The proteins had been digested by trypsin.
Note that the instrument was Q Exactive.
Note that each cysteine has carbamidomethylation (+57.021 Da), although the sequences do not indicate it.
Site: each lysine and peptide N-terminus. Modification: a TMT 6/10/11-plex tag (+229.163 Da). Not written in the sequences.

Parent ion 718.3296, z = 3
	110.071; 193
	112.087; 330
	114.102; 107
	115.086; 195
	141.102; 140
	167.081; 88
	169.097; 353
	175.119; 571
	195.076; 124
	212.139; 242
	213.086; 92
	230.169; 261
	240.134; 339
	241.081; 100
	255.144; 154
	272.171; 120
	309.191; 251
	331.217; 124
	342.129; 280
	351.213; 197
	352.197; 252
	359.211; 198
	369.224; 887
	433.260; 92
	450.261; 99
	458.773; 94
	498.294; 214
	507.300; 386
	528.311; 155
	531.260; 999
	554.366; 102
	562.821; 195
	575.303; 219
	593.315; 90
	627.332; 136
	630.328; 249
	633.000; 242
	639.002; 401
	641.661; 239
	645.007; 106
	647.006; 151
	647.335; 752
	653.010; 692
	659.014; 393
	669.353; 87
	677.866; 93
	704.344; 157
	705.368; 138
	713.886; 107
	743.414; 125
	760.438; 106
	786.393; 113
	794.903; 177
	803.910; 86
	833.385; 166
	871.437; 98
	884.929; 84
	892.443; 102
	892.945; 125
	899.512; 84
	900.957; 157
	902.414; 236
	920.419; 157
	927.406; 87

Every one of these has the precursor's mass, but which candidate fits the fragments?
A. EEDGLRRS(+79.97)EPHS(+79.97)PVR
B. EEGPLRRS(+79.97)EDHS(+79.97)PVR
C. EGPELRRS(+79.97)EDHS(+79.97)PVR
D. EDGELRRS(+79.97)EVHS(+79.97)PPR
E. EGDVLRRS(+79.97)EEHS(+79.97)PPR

E = EGDVLRRS(+79.97)EEHS(+79.97)PPR.

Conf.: secure, 99%
Assigned peaks: H immonium (110.071), R-NH3 immonium (112.087), y_1+ (175.119), whole tag (230.169), y_2-NH3+ (255.144), y_2+ (272.171), a_1+ (331.217), y_3-H2O+ (351.213), y_3-NH3+ (352.197), b_1+ (359.211), y_3+ (369.224), b_6++ (450.261), b_7++ (528.311), b_3+ (531.260), b_8-H3PO4++ (562.821), y_5-H3PO4+ (575.303), b_4+ (630.328), y_6-H3PO4+ (704.344), b_5+ (743.414), y_7-H3PO4+ (833.385), b_6+ (899.512)